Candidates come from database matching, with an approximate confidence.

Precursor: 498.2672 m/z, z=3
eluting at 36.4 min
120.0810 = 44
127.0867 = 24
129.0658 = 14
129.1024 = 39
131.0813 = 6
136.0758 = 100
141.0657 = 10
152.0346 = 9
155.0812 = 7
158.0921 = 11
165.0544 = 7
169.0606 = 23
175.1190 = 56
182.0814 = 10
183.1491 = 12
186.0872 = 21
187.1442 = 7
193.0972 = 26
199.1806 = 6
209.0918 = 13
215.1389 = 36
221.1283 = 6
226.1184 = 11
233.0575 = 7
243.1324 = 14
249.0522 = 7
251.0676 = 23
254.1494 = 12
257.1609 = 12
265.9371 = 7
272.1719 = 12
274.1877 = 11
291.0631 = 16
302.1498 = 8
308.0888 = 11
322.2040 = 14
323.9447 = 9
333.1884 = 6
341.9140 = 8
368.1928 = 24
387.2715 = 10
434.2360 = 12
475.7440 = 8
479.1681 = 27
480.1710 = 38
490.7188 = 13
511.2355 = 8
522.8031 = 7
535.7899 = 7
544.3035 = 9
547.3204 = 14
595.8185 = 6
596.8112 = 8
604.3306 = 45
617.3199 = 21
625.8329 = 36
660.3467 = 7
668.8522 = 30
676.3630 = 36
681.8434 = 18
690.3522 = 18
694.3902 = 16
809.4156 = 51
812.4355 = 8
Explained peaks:
136.0758: Y immonium
158.0921: y1-NH3
175.1190: y1
215.1389: a2
243.1324: b2
257.1609: y2-NH3
274.1877: y2
322.2040: y5++
368.1928: b6++
535.7899: y9-NH3++
544.3035: y9++
617.3199: y10-NH3++
625.8329: y10++
681.8434: y11-NH3++
690.3522: y11++
812.4355: y7-NH3
Peptide: IEYSK(carb)ADRVNVR (confidence 0.90)
Modifications: carbamylation on K5; Theoretical neutral mass: 1491.7794 Da; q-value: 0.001; Source protein: RRM domain-containing protein (PTSG_05929, F2UD70); Neutral mass: 1491.780 Da

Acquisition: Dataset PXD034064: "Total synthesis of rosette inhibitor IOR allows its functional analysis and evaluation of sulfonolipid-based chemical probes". Cleaved with trypsin.